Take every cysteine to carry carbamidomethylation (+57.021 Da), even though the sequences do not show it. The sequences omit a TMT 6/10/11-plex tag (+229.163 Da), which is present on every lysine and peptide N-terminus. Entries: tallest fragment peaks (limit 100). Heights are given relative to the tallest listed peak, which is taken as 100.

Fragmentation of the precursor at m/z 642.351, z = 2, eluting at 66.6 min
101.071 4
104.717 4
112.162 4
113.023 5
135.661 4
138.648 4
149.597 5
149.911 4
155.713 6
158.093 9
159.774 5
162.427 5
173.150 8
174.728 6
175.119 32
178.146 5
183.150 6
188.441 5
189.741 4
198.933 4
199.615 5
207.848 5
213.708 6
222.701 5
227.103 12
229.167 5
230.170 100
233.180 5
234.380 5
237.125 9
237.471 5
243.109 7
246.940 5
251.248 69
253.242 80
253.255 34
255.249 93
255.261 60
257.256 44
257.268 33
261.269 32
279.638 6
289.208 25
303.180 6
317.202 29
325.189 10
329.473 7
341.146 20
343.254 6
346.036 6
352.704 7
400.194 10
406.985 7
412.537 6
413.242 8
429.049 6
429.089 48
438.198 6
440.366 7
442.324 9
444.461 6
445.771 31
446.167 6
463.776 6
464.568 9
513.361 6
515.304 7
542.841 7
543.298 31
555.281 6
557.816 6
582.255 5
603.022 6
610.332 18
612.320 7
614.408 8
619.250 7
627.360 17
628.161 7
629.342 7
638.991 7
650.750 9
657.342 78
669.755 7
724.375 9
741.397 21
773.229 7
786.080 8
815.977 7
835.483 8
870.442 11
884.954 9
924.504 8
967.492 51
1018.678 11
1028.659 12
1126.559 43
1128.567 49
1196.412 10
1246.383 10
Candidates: {"SPENPLNQR": 0.99}
Elemental formula: C51[13C]4H91N16[15N]O18 | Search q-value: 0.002 | Protein match: Coiled-coil domain containing 124 (A0A3Q2DL47)
Fragment matches:
y1	175.119
y2	303.180
y5	627.360
y6	741.397
y7	870.442
y8	967.492
b1	317.202
b3	543.298
b4	657.342
y1-NH3	158.093
y3-NH3	400.194
y5-NH3	610.332
y6-NH3	724.375
a1	289.208
a3	515.304
a4	629.342
internal NPL	325.189
internal PEN	341.146
internal PENP	438.198
Q immonium	101.071
tag ion	230.170

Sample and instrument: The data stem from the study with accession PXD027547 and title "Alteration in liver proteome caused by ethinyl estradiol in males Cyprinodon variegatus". Species: Cyprinodon variegatus. Recorded for this sample: run type: fraction series; material: liver; sex: male; TMT mix: 5 ethinyl estradiol 100 ng/L pools and 5 solvent control (DMSO) pools; time: 7 days exposure. The digesting enzyme was trypsin. Spectra were acquired on LTQ Orbitrap Elite.